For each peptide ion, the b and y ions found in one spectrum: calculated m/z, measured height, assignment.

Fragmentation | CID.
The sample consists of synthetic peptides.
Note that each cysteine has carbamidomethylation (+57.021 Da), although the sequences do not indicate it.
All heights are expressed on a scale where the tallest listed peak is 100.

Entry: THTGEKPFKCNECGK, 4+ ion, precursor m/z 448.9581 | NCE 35
147.113	1 y1;
182.586	1 y3^2+;
199.095	1 b4^2+;
204.134	2 y2;
239.114	18 b2;
247.107	1 y4^2+;
251.129	2 b7^3+;
263.616	1 b5^2+;
299.130	1 y7^3+;
304.129	1 y5^2+;
327.664	1 b6^2+;
340.162	4 b3;
348.153	1 y8^3+;
364.165	8 y3;
376.190	3 b7^2+;
380.504	66 y9^3+;
384.144	4 y6^2+;
396.194	2 b10^3+;
397.183	2 b4;
448.192	1 y7^2+;
466.216	1 y11^3+;
477.222	2 b12^3+;
485.224	13 y12^3+;
493.208	4 y4;
513.772	9 b9^2+;
518.906	99 y13^3+;
521.726	11 y8^2+;
526.226	14 b5;
530.566	4 b13^3+;
549.573	10 b14^3+;
564.592	13 y14^3+;
570.252	100 y9^2+;
593.787	2 b10^2+;
607.250	3 y5;
634.300	4 y10^2+;
654.321	6 b6;
698.821	1 y11^2+;
715.330	1 b12^2+;
727.332	2 y12^2+;
751.373	1 b7;
767.281	4 y6;
777.856	1 y13^2+;
795.345	1 b13^2+;
846.385	1 y14^2+;
895.376	1 y7;
898.442	1 b8;
1042.444	1 y8;
1139.497	1 y9

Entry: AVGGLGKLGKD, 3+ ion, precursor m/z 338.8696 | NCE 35
134.045	1 y1;
171.113	9 b2;
216.626	1 y4^2+;
228.134	1 b3;
262.140	1 y2;
280.674	1 y5^2+;
285.156	1 b4;
292.182	1 b7^2+;
309.184	1 y6^2+;
319.161	1 y3;
365.727	1 y7^2+;
394.237	1 y8^2+;
398.240	1 b5;
422.748	100 y9^2+;
432.245	1 y4;
455.261	1 b6;
472.282	5 y10^2+;
560.340	1 y5;
583.356	1 b7;
617.362	1 y6;
730.446	1 y7

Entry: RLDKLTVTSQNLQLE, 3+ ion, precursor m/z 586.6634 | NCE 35
257.161	1 b4^2+;
261.145	18 y2;
270.192	1 b2;
313.703	1 b5^2+;
364.227	1 b6^2+;
385.219	1 b3;
389.203	5 y3;
413.761	2 b7^2+;
464.285	2 b8^2+;
502.287	1 y4;
507.801	1 b9^2+;
513.314	1 b4;
571.830	4 b10^2+;
616.330	1 y5;
626.398	1 b5;
628.852	7 b11^2+;
685.394	15 b12^2+;
687.385	1 y12^2+;
727.446	1 b6;
744.389	1 y6;
749.423	82 b13^2+;
805.965	100 b14^2+;
826.515	1 b7;
831.421	1 y7;
927.562	1 b8;
932.468	1 y8;
1014.594	1 b9;
1031.537	1 y9;
1142.653	1 b10;
1245.668	1 y11

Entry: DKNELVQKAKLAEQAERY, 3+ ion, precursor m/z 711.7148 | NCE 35
234.116	1 y3^2+;
244.111	7 b4^2+;
244.129	7 b2;
338.182	9 y2;
350.187	1 b6^2+;
358.172	3 b3;
398.185	2 y6^2+;
414.217	3 b7^2+;
467.225	10 y3;
478.264	1 b8^2+;
487.215	4 b4;
490.246	4 y8^2+;
538.262	14 y4;
554.293	15 y9^2+;
577.830	30 b10^2+;
589.812	20 y10^2+;
600.299	6 b5;
634.372	21 b11^2+;
653.859	55 y11^2+;
666.321	34 y5;
669.891	21 b12^2+;
699.367	26 b6;
717.889	3 y12^2+;
734.412	11 b13^2+;
767.423	34 y13^2+;
795.363	32 y6;
798.441	9 b14^2+;
823.965	36 y14^2+;
827.426	6 b7;
833.960	10 b15^2+;
866.400	44 y7;
888.486	43 y15^2+;
945.508	100 y16^2+;
955.521	6 b8;
976.532	46 b17^2+;
979.484	38 y8;
1009.555	5 y17^2+;
1026.558	6 b9;
1107.579	9 y9;
1154.653	5 b10;
1178.616	8 y10;
1267.737	1 b11;
1306.711	1 y11;
1338.774	1 b12;
1434.770	1 y12;
1467.817	1 b13;
1533.838	1 y13;
1646.922	1 y14

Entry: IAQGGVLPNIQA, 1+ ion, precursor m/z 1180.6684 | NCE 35
526.298	3 b6;
542.293	100 y5;
639.382	17 b7;
655.377	34 y6;
736.435	3 b8;
754.446	1 y7;
811.467	1 y8;
850.478	12 b9;
868.489	10 y9;
963.562	68 b10;
996.547	18 y10;
1067.584	2 y11;
1091.621	49 b11

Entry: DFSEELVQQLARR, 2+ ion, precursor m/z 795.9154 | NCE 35
263.103	1 b2;
331.220	1 y2;
350.135	1 b3;
386.233	1 y6^2+;
402.257	1 y3;
435.767	1 y7^2+;
479.177	1 b4;
492.309	5 y8^2+;
515.341	1 y4;
556.830	8 y9^2+;
608.220	2 b5;
621.352	1 y10^2+;
643.400	1 y5;
664.868	4 y11^2+;
708.859	1 b12^2+;
721.304	3 b6;
738.402	100 y12^2+;
771.458	1 y6;
820.372	1 b7;
870.527	1 y7;
948.431	1 b8;
983.611	1 y8;
1076.490	1 b9;
1112.653	1 y9;
1189.573	1 b10;
1241.696	1 y10;
1260.611	1 b11;
1328.728	1 y11;
1416.712	5 b12

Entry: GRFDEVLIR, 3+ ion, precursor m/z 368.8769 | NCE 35
144.605	1 y2^2+;
175.119	3 y1;
181.103	1 b3^2+;
201.147	20 y3^2+;
214.130	1 b2;
238.616	1 b4^2+;
250.681	11 y4^2+;
288.203	41 y2;
303.138	9 b5^2+;
315.203	1 y5^2+;
352.672	86 b6^2+;
361.198	1 b3;
401.287	100 y3;
409.214	41 b7^2+;
446.250	1 y7^2+;
465.756	2 b8^2+;
476.225	3 b4;
500.355	11 y4;
524.301	1 y8^2+;
605.268	17 b5;
629.398	1 y5;
704.336	12 b6;
744.425	1 y6;
817.420	1 b7

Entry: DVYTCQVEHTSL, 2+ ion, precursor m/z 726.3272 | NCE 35
215.103	3 b2;
219.134	3 y2;
320.182	5 y3;
343.179	1 y6^2+;
378.166	11 b3;
407.209	1 y7^2+;
457.241	21 y4;
479.214	12 b4;
487.224	2 y8^2+;
537.748	4 y9^2+;
566.740	10 b9^2+;
586.283	24 y5;
617.264	28 b10^2+;
619.280	100 y10^2+;
639.244	48 b5;
660.780	89 b11^2+;
668.814	6 y11^2+;
685.352	19 y6;
767.303	11 b6;
813.410	9 y7;
866.371	24 b7;
973.441	22 y8;
995.414	23 b8;
1074.488	33 y9;
1132.473	17 b9;
1233.521	22 b10;
1237.552	12 y10;
1320.552	7 b11;
1336.620	1 y11

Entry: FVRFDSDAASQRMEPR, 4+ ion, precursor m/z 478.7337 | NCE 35
175.119	5 y1;
201.111	4 y3^2+;
202.126	1 b3^2+;
247.144	11 b2;
272.172	44 y2;
275.660	2 b4^2+;
301.820	3 y7^3+;
325.499	5 y8^3+;
333.174	20 b5^2+;
344.682	3 y5^2+;
349.178	15 y9^3+;
376.690	16 b6^2+;
387.521	8 y10^3+;
401.214	3 y3;
403.245	5 b3;
408.711	14 y6^2+;
416.531	9 y11^3+;
434.203	67 b7^2+;
452.227	77 y7^2+;
460.893	21 b12^3+;
469.722	24 b8^2+;
487.745	94 y8^2+;
504.574	1 b13^3+;
505.241	13 b9^2+;
523.264	100 y9^2+;
547.588	10 b14^3+;
548.757	6 b10^2+;
550.314	61 b4;
555.930	63 y14^3+;
579.939	4 b15^3+;
580.777	60 y10^2+;
588.953	20 y15^3+;
612.786	2 b11^2+;
624.294	30 y11^2+;
665.341	14 b5;
690.836	1 b12^2+;
752.373	10 b6;
755.341	3 y13^2+;
756.357	3 b13^2+;
833.392	1 y14^2+;
867.400	14 b7;
869.404	3 b15^2+;
938.437	4 b8;
1009.474	1 b9